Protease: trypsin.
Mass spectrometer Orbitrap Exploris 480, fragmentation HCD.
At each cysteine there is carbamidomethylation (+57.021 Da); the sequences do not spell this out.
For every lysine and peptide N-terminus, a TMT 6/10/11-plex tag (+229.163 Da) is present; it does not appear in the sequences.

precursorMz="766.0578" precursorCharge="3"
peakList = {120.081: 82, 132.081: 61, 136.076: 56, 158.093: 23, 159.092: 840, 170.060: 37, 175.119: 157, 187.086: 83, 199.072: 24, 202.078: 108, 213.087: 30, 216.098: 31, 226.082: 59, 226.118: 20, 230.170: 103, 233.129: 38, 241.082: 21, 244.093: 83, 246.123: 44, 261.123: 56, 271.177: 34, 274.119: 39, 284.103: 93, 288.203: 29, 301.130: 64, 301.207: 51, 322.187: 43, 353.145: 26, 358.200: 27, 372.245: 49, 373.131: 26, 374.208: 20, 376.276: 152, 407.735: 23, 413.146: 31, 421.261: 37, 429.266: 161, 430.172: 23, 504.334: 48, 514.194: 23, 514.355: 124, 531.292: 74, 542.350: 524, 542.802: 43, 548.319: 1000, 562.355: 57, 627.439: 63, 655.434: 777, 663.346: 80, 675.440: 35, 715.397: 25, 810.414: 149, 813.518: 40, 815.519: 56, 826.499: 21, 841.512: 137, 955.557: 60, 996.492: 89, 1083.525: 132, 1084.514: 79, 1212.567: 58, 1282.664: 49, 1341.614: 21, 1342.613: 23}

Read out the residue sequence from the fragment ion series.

A precursor at m/z 766.0578 with charge 3+ means a neutral mass of 2295.152 Da.

The y-ion series, read from the C-terminus, with a start of 19.018 (water plus a proton):
y1 175.119: +156.101 = R
y2 288.203: +113.084 = L/I
y4 548.319: +260.116 = possibly L/I + M(+15.99), or P + Y
y5 663.346: +115.027 = D
y6 810.414: +147.068 = F
y7 996.492: +186.078 = W
y8 1083.525: +87.033 = S
y9 1212.567: +129.042 = E
y10 1341.614: +129.047 = E
Remainder from the last y ion to MH+: 954.54 = an unresolved gap

We read the b series from the N-terminus, starting from a proton (1.007):
b1 301.207: +300.200 = A with the terminal +229.16
b2 372.245: +71.038 = A
b3 429.266: +57.021 = G
b4 542.350: +113.084 = L/I
b5 655.434: +113.084 = L/I
b6 841.512: +186.078 = W
b7 955.557: +114.045 = N

Reading, N- to C-terminus: AAGLLWNEESWFD<gap 260.116>LR (unresolved stretches are given as masses). L stands for leucine or isoleucine, which have the same mass.

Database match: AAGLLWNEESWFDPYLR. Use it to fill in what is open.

- PY: calculated 260.116, observed 260.116
The whole peptide comes to 2295.153 Da, against 2295.152 measured.

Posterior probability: 0.99
Ions assigned: 175.119 y1 | 288.203 y2 | 548.319 y4 | 663.346 y5 | 810.414 y6 | 996.492 y7 | 1083.525 y8 | 1212.567 y9 | 1341.614 y10 | 301.207 b1 | 372.245 b2 | 429.266 b3 | 542.350 b4 | 655.434 b5 | 841.512 b6 | 955.557 b7 | 158.093 y1-NH3 | 271.177 y2-NH3 | 531.292 y4-NH3 | 1282.664 b10-H2O | 514.355 a4 | 627.439 a5 | 813.518 a6 | 213.087 internal-DP | 216.098 internal-NE-CO | 226.082 internal-NE-H2O | 233.129 internal-PY-CO | 244.093 internal-NE | 246.123 internal-SW-CO | 261.123 internal-PY | 274.119 internal-SW | 301.130 internal-WN | 374.208 internal-PYL | 430.172 internal-WNE | 120.081 imm F | 136.076 imm Y | 159.092 imm W | 230.170 intact tag | 1342.613 y10 iso1